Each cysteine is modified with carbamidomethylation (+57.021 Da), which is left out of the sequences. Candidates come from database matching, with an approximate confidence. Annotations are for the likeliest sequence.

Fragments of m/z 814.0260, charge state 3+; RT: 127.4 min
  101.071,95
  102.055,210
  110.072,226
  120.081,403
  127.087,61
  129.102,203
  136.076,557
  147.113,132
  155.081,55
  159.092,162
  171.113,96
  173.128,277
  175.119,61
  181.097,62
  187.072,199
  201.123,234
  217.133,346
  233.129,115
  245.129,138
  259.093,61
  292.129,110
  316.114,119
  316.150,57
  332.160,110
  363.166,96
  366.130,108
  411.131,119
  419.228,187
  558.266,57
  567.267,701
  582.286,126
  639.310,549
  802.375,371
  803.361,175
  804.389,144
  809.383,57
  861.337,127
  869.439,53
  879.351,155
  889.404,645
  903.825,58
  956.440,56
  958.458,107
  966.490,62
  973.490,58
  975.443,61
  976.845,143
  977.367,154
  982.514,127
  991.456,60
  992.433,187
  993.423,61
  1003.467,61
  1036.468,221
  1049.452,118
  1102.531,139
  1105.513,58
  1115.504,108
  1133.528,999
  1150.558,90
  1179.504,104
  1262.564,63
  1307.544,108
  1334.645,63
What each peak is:
| m/z | ion |
|---|---|
| 101.071 | Imm-Q |
| 102.055 | Imm-E |
| 120.081 | Imm-F |
| 129.102 | y1-18 |
| 136.076 | Imm-Y |
| 147.113 | y1 |
| 171.113 | int. LG |
| 173.128 | a2 |
| 187.072 | int. GE |
| 201.123 | b2 |
| 217.133 | int. PF-28 |
| 245.129 | int. PF |
| 259.093 | int. EE |
| 316.114 | int. GEE |
| 316.150 | b3 |
| 332.160 | int. PFS |
| 419.228 | y5 |
| 558.266 | y11-18^2 |
| 567.267 | y11^2 |
| 582.286 | y6 |
| 639.310 | y7 |
| 802.375 | y8 |
| 861.337 | b8-18 |
| 879.351 | b8 |
| 889.404 | y9 |
| 992.433 | b9 |
| 1036.468 | y10 |
| 1049.452 | b10 |
| 1115.504 | y11-18 |
| 1133.528 | y11 |
| 1262.564 | y12 |
| 1307.544 | b12 |
Peptide call: SLDSCSTQLGEEPFSYGYGGTGK
How sure: 99%
Lower-ranked matches: none found
Modifications: only the fixed ones; Theoretical neutral mass: 2439.0536 Da; Precursor error: +1.0 ppm; Share of listed intensity explained: 72%; Backbone bonds with an ion: 14 of 22; Measured neutral mass: 2439.056 Da

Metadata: Source organism: Homo sapiens. Conditions of this sample: material: FFPE prostate tissue; extract: whole cell protein extract; method: super-SILAC spike-in, SAX fractionation, Q Exactive. MS2 fragmentation method: HCD.